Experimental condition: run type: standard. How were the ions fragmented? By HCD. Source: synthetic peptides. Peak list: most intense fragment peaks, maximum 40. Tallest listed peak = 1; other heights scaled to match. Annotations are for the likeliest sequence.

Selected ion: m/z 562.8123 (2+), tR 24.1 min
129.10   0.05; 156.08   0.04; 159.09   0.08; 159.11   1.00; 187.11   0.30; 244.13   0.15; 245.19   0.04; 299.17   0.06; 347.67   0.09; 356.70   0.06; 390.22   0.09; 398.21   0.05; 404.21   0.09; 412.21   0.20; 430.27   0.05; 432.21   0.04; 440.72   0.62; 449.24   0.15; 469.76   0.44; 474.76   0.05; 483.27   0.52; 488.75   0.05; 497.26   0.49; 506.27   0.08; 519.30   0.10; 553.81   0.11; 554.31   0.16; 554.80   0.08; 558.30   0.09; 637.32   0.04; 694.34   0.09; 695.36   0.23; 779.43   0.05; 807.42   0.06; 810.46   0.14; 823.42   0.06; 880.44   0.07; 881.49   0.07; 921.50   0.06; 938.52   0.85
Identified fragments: 245.19 (y_2+) | 430.27 (y_4+) | 810.46 (y_7+) | 881.49 (y_8+) | 938.52 (y_9+) | 469.76 (y_9++) | 519.30 (y_10++) | 187.11 (b_2+) | 244.13 (b_3+) | 558.30 (b_6+) | 695.36 (b_7+) | 823.42 (b_8+) | 412.21 (b_8++) | 880.44 (b_9+) | 440.72 (b_9++) | 497.26 (b_10++) | 432.21 (b_9-NH3++) | 488.75 (b_10-NH3++) | 159.11 (a_2+) | 553.81 (precursor-H2O++) | 299.17 (int(QGL)) | 554.31 (precursor-H2O++ 13C)
What it could be:
* SVGASRHQGLL (confidence 99%)
Molecular formula: C47H81N17O15 | Explained intensity: 76% | Neutral mass: 1123.610 Da | Order not shown by the fragments: S5-R6